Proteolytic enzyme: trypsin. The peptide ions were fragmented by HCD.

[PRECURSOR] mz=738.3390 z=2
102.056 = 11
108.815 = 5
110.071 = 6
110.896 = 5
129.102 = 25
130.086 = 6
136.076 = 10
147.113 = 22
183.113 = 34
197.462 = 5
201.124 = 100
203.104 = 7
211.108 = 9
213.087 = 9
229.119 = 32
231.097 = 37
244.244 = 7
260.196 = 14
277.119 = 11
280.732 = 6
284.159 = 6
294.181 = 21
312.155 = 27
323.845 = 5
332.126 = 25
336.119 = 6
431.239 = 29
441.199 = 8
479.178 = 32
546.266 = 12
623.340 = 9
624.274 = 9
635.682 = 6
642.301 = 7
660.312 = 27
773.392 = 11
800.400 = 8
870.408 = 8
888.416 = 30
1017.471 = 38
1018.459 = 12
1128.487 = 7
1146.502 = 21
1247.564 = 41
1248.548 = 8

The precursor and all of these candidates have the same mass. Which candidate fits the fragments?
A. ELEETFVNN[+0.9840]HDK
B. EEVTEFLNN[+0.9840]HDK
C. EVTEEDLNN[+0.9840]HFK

C
Series b and y, matched ions: 1 for A, 3 for B and 12 for C.

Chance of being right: 98%
Explained peaks: 147.11 [y1 +K], 294.18 [y2 +F], 431.24 [y3 +H], 546.27 [y4 +N[+0.9840]], 660.31 [y5 +N], 773.39 [y6 +L], 888.42 [y7 +D], 1017.47 [y8 +E], 1146.50 [y9 +E], 1247.56 [y10 +T], 624.27 [y10^2], 229.12 [b2 +EV], 129.10 [y1-18], 130.09 [y1-17], 870.41 [y7-18], 1128.49 [y9-18], 211.11 [b2-18], 312.16 [b3-18], 441.20 [b4-18], 102.06 [a1], 201.12 [a2], 203.10 [internal-TE-28], 213.09 [internal-TE-18], 231.10 [internal-TE], 110.07 [immonium H]